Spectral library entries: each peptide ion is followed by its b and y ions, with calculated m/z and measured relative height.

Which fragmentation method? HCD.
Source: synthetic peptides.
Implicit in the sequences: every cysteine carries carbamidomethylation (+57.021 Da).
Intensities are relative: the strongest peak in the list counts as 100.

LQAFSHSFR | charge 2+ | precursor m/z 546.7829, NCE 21
mz[547.287]=100 <b5>
mz[851.416]=11 <y7>
mz[242.150]=6 <b2>
mz[426.212]=3 <y7++>
mz[490.241]=3 <y8++>
mz[633.310]=3 <y5>
mz[780.379]=3 <y6>
mz[313.187]=2 <b3>

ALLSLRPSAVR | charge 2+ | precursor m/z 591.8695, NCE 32
mz[175.119]=100 <y1>
mz[529.309]=66 <y5>
mz[1008.620]=60 <b10>
mz[185.128]=56 <b2>
mz[654.430]=26 <b6>
mz[298.213]=15 <b3>
mz[909.552]=15 <b9>
mz[385.245]=11 <b4>
mz[499.809]=11 <y9++>
mz[399.751]=7 <y7++>
mz[443.267]=6 <y8++>
mz[556.351]=5 <y10++>
mz[343.209]=4 <y6++>
mz[345.224]=3 <y3>
mz[685.410]=3 <y6>
mz[838.515]=3 <b8>
mz[885.526]=3 <y8>
mz[432.257]=2 <y4>

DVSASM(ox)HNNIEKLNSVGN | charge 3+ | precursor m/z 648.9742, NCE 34
mz[133.061]=100 <y1>
mz[215.103]=86 <b2>
mz[190.082]=74 <y2>
mz[302.135]=16 <b3>
mz[865.910]=14 <y16++>
mz[289.151]=11 <y3>
mz[669.842]=11 <y12++>
mz[860.447]=11 <y8>
mz[731.405]=10 <y7>
mz[972.384]=7 <b9>
mz[376.183]=6 <y4>
mz[490.226]=6 <y5>
mz[1214.511]=6 <b11>
mz[603.310]=5 <y6>
mz[1085.468]=5 <b10>
mz[486.696]=4 <b9++>
mz[543.238]=3 <b10++>
mz[822.394]=3 <y15++>
mz[1201.617]=3 <y11>
mz[373.172]=2 <b4>
mz[728.348]=2 <b13++>

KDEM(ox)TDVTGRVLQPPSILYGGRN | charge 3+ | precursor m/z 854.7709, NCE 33
mz[537.291]=100 <y10++>
mz[1073.574]=64 <y10>
mz[914.015]=41 <y17++>
mz[864.481]=36 <y16++>
mz[971.529]=32 <y18++>
mz[976.521]=32 <y9>
mz[244.129]=27 <b2>
mz[679.352]=27 <y6>
mz[745.369]=27 <b13++>
mz[1022.053]=27 <y19++>
mz[566.268]=23 <y5>
mz[813.957]=23 <y15++>
mz[575.264]=18 <b10++>
mz[879.468]=18 <y8>
mz[133.061]=14 <y1>
mz[373.172]=14 <b3>
mz[403.205]=14 <y4>
mz[681.340]=14 <b12++>
mz[1217.605]=14 <y22++>
mz[488.764]=9 <y9++>
mz[624.798]=9 <b11++>
mz[736.282]=9 <b6>
mz[792.436]=9 <y7>
mz[1095.570]=9 <y20++>
mz[1160.092]=9 <y21++>

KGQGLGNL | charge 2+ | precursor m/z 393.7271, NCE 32
mz[371.204]=100 <b4>
mz[132.102]=89 <y1>
mz[655.352]=83 <b7>
mz[484.288]=73 <b5>
mz[541.309]=33 <b6>
mz[314.182]=26 <b3>
mz[186.124]=19 <b2>

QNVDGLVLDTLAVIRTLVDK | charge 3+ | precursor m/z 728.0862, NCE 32
mz[728.940]=100 <y13++>
mz[778.475]=86 <y14++>
mz[921.041]=63 <y17++>
mz[863.527]=51 <y16++>
mz[1014.631]=43 <y9>
mz[262.140]=40 <y2>
mz[243.109]=38 <b2>
mz[672.398]=28 <y12++>
mz[943.594]=28 <y8>
mz[970.575]=26 <y18++>
mz[147.113]=25 <y1>
mz[614.885]=25 <y11++>
mz[844.525]=23 <y7>
mz[731.441]=17 <y6>
mz[1343.789]=17 <y12>
mz[361.208]=15 <y3>
mz[342.177]=14 <b3>
mz[835.017]=12 <y15++>
mz[1127.715]=12 <y10>
mz[1228.762]=11 <y11>
mz[1456.873]=11 <y13>
mz[1027.596]=8 <y19++>
mz[507.819]=6 <y9++>
mz[564.361]=5 <y10++>
mz[575.340]=5 <y5>
mz[472.300]=3 <y8++>
mz[474.292]=3 <y4>
mz[627.310]=3 <b6>
mz[726.378]=3 <b7>

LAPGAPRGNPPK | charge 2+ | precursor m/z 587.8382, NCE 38
mz[495.778]=100 <y10++>
mz[990.548]=31 <y10>
mz[341.218]=26 <y3>
mz[893.495]=17 <y9>
mz[765.437]=14 <y7>
mz[244.166]=12 <y2>
mz[531.296]=12 <y11++>
mz[834.458]=12 <b9>
mz[185.128]=7 <b2>
mz[447.251]=3 <y9++>
mz[836.474]=3 <y8>
mz[147.113]=2 <y1>
mz[383.222]=2 <y7++>
mz[418.741]=2 <y8++>
mz[1061.585]=2 <y11>
mz[512.283]=1 <y5>

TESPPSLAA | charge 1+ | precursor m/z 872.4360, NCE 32
mz[555.314]=100 <y6>
mz[458.261]=11 <y5>
mz[712.351]=8 <b7>
mz[642.346]=6 <y7>
mz[783.388]=4 <b8>
mz[231.098]=3 <b2>
mz[318.130]=3 <b3>
mz[415.182]=2 <b4>
mz[599.267]=2 <b6>
mz[512.235]=1 <b5>